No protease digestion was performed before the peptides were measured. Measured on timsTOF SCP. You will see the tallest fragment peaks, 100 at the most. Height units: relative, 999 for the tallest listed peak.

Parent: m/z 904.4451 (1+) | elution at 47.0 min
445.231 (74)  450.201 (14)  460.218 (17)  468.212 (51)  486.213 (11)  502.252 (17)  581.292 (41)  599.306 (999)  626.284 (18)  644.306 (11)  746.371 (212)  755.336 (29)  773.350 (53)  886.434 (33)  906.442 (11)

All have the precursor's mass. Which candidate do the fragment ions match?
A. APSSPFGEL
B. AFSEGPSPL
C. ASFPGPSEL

C
Matching b and y ions: 2 for A, 2 for B and 7 for C.

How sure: 99%
Marked peaks: 445.231: y4; 460.218: b5; 468.212: int PGPSE; 502.252: y5; 581.292: y6-H2O; 599.306: y6; 644.306: b7; 746.371: y7; 755.336: b8-H2O; 773.350: b8; 886.434: p-H2O